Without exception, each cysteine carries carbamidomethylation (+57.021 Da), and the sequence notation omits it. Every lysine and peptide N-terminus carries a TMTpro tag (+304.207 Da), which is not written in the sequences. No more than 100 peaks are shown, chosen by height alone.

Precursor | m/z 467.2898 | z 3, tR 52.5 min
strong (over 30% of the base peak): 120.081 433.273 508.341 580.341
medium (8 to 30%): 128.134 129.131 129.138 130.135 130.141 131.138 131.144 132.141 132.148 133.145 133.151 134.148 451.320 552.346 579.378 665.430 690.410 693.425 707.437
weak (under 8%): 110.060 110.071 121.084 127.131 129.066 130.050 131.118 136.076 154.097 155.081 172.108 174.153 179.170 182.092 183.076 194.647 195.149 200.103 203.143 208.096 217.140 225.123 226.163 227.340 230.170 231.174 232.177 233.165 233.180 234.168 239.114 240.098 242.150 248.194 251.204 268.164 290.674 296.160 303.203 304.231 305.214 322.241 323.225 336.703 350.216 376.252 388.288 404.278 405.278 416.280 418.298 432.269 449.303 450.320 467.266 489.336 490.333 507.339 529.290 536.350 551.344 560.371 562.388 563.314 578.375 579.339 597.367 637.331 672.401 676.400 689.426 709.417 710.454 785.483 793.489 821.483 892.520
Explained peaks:
  451.320 y1 +K
  226.163 y1 2+
  508.341 y2 +G
  579.378 y3 +A
  707.437 y4 +Q
  433.273 b1 +Q
  580.341 b2 +F
  693.425 b3 +L
  821.483 b4 +Q
  892.520 b5 +A
  490.333 y2-H2O
  689.426 y4-H2O
  690.410 y4-NH3
  563.314 b2-NH3
  676.400 b3-NH3
  405.278 a1
  552.346 a2
  665.430 a3
  793.489 a4
  129.066 internal AG
  172.108 internal QA-CO
  200.103 internal QA
  242.150 internal LQ
  120.081 immonium F
  305.214 whole tag
  127.131 reporter
  128.134 reporter
  129.131 reporter
  129.138 reporter
  130.135 reporter
  130.141 reporter
  131.138 reporter
  131.144 reporter
  132.141 reporter
  132.148 reporter
  133.145 reporter
  133.151 reporter
  134.148 reporter
  121.084 immonium F isotope
Hits:
1) QFLQAGK: 99%
PTMs: only the fixed ones | Calculated monoisotopic mass: 1398.8480 Da | Precursor mass error: -0.3 ppm | Matched intensity: 91% | Cleavages seen: 6 of 6 | Protein's organism: Rattus norvegicus | Measured neutral mass: 1398.848 Da

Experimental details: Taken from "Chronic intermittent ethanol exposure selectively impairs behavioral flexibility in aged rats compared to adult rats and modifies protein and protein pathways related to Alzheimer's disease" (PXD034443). The sample derives from Rattus norvegicus. The peptides result from digestion with trypsin. Instrument for these spectra: Q Exactive HF.